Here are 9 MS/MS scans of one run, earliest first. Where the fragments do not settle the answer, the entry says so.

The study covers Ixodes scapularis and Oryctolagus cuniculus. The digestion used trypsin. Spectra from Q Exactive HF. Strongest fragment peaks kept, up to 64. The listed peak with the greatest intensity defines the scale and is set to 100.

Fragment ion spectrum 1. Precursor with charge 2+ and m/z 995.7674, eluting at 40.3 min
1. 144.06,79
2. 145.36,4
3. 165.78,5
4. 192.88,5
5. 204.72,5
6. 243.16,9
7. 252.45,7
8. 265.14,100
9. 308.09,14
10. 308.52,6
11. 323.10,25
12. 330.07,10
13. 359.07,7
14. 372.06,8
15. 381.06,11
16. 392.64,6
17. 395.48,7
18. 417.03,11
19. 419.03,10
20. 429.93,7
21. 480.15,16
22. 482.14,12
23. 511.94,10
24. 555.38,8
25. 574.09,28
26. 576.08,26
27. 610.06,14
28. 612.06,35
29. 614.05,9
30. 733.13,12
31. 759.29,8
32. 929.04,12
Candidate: unknown

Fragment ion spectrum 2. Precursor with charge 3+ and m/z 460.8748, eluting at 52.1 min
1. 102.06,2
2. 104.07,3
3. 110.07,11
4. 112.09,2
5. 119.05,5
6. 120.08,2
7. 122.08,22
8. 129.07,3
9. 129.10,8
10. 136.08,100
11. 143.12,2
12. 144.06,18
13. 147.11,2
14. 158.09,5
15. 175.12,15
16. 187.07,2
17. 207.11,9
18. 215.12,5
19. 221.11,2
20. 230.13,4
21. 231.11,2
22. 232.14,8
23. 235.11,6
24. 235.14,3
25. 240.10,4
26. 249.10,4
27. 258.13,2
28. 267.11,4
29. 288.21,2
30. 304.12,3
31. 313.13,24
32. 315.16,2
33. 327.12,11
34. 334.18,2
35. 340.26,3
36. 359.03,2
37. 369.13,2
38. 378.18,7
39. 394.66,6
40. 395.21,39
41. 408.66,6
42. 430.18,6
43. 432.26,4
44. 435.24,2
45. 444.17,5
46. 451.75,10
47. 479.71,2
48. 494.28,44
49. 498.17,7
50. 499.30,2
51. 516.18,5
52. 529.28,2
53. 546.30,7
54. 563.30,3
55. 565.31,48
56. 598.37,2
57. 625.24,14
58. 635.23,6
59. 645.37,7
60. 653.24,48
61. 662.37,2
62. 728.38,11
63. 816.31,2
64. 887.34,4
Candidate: not identified

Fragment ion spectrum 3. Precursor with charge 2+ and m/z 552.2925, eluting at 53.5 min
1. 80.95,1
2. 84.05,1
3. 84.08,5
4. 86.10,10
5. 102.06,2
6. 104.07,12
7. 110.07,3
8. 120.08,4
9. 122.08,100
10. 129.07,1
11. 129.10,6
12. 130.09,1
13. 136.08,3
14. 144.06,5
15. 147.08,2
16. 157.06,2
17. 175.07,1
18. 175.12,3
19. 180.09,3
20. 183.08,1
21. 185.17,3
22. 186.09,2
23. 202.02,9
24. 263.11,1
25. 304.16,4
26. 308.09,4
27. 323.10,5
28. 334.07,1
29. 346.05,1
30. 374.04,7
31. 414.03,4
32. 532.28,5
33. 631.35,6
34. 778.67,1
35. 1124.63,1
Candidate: SSANLVVEER
Confidence in the match: probable
Modifications: none; Cleavages seen: 5 of 9; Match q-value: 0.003; From protein: Kettin, putative (IscW_ISCW017764, B7PGA6); Species: Ixodes scapularis
Assigned peaks: y(1)+ at 175.12; y(2)+ at 304.16; y(4)+ at 532.28; y(5)+ at 631.35; b(2)+ at 175.07; b(2)-H2O+ at 157.06; a(2)+ at 147.08; imm E-H2O at 84.05; imm L/I at 86.10; imm E at 102.06

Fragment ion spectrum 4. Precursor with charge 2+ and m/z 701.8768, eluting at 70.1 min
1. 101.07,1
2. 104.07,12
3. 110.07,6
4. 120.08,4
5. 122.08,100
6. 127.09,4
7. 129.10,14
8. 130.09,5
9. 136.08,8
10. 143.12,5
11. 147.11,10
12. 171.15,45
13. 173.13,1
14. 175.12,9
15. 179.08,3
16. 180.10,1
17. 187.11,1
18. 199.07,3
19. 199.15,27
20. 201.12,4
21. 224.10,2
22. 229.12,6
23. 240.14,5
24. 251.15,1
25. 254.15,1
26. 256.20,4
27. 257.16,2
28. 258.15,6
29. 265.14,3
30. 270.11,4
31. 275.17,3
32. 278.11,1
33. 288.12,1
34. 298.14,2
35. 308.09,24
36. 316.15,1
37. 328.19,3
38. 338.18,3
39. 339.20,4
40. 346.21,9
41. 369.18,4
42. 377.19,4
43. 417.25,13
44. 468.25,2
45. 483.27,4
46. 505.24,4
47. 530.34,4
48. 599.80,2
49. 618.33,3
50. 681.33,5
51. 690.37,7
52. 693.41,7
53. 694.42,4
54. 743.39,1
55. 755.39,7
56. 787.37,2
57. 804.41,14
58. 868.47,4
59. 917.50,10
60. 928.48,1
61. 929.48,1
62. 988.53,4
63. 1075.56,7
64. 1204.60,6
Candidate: VVESALNC[+57.0215]IAAQK
Confidence in the match: confident
Modifications: carbamidomethylation on C8; Cleavages seen: 11 of 12; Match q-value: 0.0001
Assigned peaks: y(1)+ at 147.11; y(2)+ at 275.17; y(3)+ at 346.21; y(4)+ at 417.25; y(5)+ at 530.34; y(6)+ at 690.37; y(7)+ at 804.41; y(8)+ at 917.50; y(9)+ at 988.53; y(10)+ at 1075.56; y(11)+ at 1204.60; b(2)+ at 199.15; b(3)+ at 328.19; y(1)-H2O+ at 129.10; y(1)-NH3+ at 130.09; y(2)-H2O+ at 257.16; y(2)-NH3+ at 258.15; y(7)-NH3+ at 787.37; b(5)-H2O+ at 468.25; a(2)+ at 171.15; internal ESA-H2O at 270.11; internal ESA at 288.12; internal VES-H2O at 298.14; internal VES at 316.15; imm Q at 101.07

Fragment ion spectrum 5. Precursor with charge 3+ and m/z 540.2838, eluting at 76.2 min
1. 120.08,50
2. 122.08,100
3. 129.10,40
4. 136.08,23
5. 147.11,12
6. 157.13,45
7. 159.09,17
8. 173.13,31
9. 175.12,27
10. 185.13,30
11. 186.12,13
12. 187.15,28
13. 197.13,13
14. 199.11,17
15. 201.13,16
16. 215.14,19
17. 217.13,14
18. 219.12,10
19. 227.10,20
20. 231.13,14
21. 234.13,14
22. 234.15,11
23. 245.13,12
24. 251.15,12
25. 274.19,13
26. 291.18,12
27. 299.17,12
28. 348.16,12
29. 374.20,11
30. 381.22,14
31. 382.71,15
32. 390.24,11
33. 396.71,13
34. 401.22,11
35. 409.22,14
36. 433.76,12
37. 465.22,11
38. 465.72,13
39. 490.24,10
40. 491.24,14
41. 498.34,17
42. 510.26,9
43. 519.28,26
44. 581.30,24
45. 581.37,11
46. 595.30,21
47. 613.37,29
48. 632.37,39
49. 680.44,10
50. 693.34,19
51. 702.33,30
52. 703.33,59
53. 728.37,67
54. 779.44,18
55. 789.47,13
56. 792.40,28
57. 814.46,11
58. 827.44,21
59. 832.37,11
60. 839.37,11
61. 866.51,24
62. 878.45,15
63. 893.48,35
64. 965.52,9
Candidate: KHPSENVVFAEFSK
Confidence in the match: confident
Modifications: none; Cleavages seen: 8 of 13; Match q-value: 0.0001
Assigned peaks: y(1)+ at 147.11; y(2)+ at 234.15; y(3)+ at 381.22; y(4)+ at 510.26; y(5)+ at 581.30; y(6)+ at 728.37; y(7)+ at 827.44; b(6)+ at 693.34; b(7)+ at 792.40; b(7)++ at 396.71; y(1)-H2O+ at 129.10; imm F at 120.08

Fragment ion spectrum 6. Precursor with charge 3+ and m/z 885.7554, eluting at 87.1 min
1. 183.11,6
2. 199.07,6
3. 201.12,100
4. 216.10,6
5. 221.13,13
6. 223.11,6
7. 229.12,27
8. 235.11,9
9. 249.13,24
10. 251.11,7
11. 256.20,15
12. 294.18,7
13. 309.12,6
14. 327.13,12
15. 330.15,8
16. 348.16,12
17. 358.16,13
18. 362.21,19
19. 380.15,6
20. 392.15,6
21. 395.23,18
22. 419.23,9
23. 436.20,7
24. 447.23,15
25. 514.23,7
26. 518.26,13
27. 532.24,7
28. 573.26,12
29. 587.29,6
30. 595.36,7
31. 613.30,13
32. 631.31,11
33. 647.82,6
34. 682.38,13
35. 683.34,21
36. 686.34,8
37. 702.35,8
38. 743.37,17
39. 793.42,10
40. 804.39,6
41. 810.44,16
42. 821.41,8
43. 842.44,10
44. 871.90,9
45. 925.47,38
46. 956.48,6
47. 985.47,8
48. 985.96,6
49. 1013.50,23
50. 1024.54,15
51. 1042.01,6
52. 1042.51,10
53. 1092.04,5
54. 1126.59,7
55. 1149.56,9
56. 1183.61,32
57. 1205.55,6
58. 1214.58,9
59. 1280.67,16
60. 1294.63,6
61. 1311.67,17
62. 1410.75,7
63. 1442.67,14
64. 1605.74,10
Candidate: DIESQLNLHYGSNC[+57.0215]VDQSSITFK
Confidence in the match: confident
Modifications: carbamidomethylation on C14; Cleavages seen: 14 of 22; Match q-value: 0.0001
Assigned peaks: y(2)+ at 294.18; y(3)+ at 395.23; y(5)+ at 595.36; y(6)+ at 682.38; y(7)+ at 810.44; y(8)+ at 925.47; y(9)+ at 1024.54; y(13)+ at 1442.67; y(14)+ at 1605.74; y(15)++ at 871.90; y(17)++ at 985.47; y(18)++ at 1042.01; y(20)++ at 1149.56; b(2)+ at 229.12; b(3)+ at 358.16; b(5)+ at 573.26; b(6)+ at 686.34; y(7)-NH3+ at 793.42; y(21)-NH3++ at 1205.55; a(2)+ at 201.12; internal SQ at 216.10; internal TF-CO at 221.13; internal TF at 249.13; internal ITF at 362.21; y(18)++ isotope at 1042.51

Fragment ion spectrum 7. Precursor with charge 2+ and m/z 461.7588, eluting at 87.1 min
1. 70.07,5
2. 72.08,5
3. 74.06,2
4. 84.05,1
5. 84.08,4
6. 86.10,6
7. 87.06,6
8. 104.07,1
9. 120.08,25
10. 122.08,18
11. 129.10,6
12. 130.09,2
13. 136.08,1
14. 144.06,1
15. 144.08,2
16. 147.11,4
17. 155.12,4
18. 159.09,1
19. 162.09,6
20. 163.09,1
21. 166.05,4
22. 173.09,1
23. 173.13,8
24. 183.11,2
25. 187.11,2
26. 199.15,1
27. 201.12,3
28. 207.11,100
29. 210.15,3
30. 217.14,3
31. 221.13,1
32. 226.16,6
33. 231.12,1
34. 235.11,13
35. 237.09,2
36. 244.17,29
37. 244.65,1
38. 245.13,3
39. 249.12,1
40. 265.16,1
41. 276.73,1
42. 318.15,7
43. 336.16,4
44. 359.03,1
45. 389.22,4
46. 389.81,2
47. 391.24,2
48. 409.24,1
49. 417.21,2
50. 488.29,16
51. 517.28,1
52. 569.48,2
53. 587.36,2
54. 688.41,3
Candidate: SFTVPFPK
Confidence in the match: confident
Modifications: none; Cleavages seen: 6 of 7; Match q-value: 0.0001
Assigned peaks: y(1)+ at 147.11; y(2)+ at 244.17; y(3)+ at 391.24; y(4)+ at 488.29; y(4)++ at 244.65; y(5)+ at 587.36; y(6)+ at 688.41; b(2)+ at 235.11; b(3)+ at 336.16; y(1)-H2O+ at 129.10; y(1)-NH3+ at 130.09; y(2)-H2O+ at 226.16; y(7)-H2O++ at 409.24; b(3)-H2O+ at 318.15; b(4)-H2O+ at 417.21; a(2)+ at 207.11; internal TV-CO at 173.13; internal TV-H2O at 183.11; internal TV at 201.12; internal PF-CO at 217.14; internal FT-CO at 221.13; internal FT-H2O at 231.12; internal PF at 245.13; internal FT at 249.12; imm P at 70.07; imm V at 72.08; imm T at 74.06; imm K-NH3 at 84.08; imm F at 120.08

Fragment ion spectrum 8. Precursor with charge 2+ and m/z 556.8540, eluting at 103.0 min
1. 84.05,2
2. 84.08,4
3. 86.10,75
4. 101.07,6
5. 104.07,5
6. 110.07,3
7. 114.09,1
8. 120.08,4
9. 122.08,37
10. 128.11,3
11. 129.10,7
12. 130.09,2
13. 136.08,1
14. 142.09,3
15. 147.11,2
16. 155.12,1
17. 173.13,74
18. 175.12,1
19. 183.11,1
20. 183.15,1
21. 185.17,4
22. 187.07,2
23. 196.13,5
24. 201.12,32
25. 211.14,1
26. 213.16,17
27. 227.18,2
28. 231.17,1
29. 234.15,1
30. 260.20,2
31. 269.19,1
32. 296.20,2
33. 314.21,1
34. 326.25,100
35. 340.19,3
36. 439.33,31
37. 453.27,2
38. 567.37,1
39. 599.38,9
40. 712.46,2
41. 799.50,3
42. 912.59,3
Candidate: TVLSLPLELK
Confidence in the match: confident
Modifications: none; Cleavages seen: 6 of 9; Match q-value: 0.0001; From protein: Hemelipoglycoprotein, putative (IscW_ISCW012423, B7QGE2); Species: Ixodes scapularis
Assigned peaks: y(1)+ at 147.11; y(2)+ at 260.20; y(5)+ at 599.38; y(6)+ at 712.46; y(7)+ at 799.50; y(8)+ at 912.59; b(2)+ at 201.12; b(3)+ at 314.21; y(1)-H2O+ at 129.10; y(1)-NH3+ at 130.09; b(2)-H2O+ at 183.11; b(3)-H2O+ at 296.20; a(2)+ at 173.13; internal LP-CO at 183.15; internal VL-CO at 185.17; internal LP at 211.14; internal VL at 213.16; internal PLE at 340.19; internal LPLE at 453.27; imm E-H2O at 84.05; imm K-NH3 at 84.08; imm L/I at 86.10

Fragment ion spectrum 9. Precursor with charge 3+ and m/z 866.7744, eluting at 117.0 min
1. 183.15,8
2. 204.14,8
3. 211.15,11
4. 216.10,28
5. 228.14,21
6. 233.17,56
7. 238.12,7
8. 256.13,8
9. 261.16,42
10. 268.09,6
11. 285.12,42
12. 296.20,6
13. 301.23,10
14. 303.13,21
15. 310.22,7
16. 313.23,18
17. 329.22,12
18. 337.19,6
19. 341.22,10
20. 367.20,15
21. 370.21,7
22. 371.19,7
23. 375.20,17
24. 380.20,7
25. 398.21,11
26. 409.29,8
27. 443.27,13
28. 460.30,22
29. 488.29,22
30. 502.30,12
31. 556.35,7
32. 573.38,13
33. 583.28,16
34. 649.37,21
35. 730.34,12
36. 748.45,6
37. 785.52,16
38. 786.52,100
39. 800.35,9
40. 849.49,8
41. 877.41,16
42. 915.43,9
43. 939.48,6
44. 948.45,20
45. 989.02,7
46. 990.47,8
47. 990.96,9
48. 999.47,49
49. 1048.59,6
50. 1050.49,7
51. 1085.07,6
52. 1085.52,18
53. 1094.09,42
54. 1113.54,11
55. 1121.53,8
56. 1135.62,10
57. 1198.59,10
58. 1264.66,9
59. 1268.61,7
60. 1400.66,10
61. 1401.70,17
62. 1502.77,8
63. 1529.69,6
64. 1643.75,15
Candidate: IFLGGLPASVNESDLHAFFSEYGK
Confidence in the match: confident
Modifications: none; Cleavages seen: 14 of 23; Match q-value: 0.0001
Assigned peaks: y(2)+ at 204.14; y(3)+ at 367.20; y(5)+ at 583.28; y(6)+ at 730.34; y(7)+ at 877.41; y(8)+ at 948.45; y(9)+ at 1085.52; y(10)+ at 1198.59; y(12)+ at 1400.66; y(14)+ at 1643.75; y(16)++ at 915.43; y(18)++ at 999.47; b(2)+ at 261.16; b(5)+ at 488.29; y(18)-H2O++ at 990.47; y(18)-NH3++ at 990.96; a(2)+ at 233.17; a(5)+ at 460.30; internal LGG at 228.14; internal PAS-H2O at 238.12; internal PAS at 256.13; internal LGGL at 341.22; internal FLGG at 375.20